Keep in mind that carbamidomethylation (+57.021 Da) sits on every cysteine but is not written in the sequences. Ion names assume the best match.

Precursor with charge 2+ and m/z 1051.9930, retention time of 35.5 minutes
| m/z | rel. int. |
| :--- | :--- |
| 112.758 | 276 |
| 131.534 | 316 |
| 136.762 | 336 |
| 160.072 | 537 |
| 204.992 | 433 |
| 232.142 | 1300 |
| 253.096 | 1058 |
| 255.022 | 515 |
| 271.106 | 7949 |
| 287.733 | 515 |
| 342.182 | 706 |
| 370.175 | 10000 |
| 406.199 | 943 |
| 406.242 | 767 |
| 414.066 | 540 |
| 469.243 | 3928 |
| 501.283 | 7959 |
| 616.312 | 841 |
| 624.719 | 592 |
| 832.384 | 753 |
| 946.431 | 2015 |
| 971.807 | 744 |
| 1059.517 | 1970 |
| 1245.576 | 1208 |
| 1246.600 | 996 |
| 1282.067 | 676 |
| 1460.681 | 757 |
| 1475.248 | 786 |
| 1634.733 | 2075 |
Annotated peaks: y2 at 232.142; y5 at 501.283; y6 at 616.312; y8 at 832.384; y9 at 946.431; y10 at 1059.517; y12 at 1245.576; y14 at 1460.681; y16 at 1634.733
Putative IDs:
* [+43.0058]-VQVVSSTNGELNTDDPTAGR (high, 90%)
Mods: carbamylation on the N-terminus; Molecular formula: C84H139N27O36; Calculated mass: 2101.9876 Da; Error: -7.7 ppm; Cleavages seen: 9 of 19; Protein: Casein kinase I isoform gamma-3 (CSNK1G3, Q9Y6M4); Position in protein: 393-412; Precursor neutral mass: 2101.971 Da; Residues whose order the peaks leave open: V1-V4, T7-N8, G9-E10, T13-D14, P16-A18, G19-R20

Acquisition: The sample was taken from Homo sapiens. The fragmentation method was HCD.